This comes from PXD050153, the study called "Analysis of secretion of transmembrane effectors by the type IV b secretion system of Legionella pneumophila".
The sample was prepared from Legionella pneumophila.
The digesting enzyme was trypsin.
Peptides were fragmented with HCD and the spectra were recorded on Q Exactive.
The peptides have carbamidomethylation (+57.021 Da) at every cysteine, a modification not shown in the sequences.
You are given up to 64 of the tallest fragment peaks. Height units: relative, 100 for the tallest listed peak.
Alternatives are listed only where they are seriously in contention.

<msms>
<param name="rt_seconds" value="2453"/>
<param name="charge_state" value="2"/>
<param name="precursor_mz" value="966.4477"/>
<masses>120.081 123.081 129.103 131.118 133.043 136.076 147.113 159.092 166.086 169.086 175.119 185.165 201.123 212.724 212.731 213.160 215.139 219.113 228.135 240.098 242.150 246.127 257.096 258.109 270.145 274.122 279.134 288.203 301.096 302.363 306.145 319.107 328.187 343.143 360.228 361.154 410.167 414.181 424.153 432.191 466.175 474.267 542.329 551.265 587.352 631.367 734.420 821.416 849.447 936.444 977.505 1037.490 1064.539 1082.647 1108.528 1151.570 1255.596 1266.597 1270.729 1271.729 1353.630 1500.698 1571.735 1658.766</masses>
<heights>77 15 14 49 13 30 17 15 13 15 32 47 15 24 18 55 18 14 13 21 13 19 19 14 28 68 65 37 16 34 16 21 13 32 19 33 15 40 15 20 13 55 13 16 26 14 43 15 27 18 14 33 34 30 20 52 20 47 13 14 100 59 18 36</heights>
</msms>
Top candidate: LCSAFSDSSQDFLGEIR
Posterior probability: 99%
Also possible: none
PTMs: only the fixed ones
Molecular formula: C82H126N22O30S
Backbone bonds with an ion: 14 of 16
Source protein: Dot/Icm T4SS effector Lem1 (lem1, A0AAN5Q353)
Position in protein: 325-341
Fragment annotation: Imm-F (120.081), Imm-C(cam) (133.043), y1 (175.119), internal AF (219.113), a2 (246.127), b2 (274.122), y2 (288.203), internal CSA-H2O (301.096), internal SAF (306.145), internal CSA (319.107), b3-H2O (343.143), b3 (361.154), b4-H2O (414.181), b4 (432.191), internal CSAF (466.175), y4 (474.267), y5 (587.352), y6 (734.420), y7 (849.447), y8 (977.505), y9 (1064.539), y10 (1151.570), y11 (1266.597), y12 (1353.630), y13 (1500.698), y14 (1571.735), y15 (1658.766)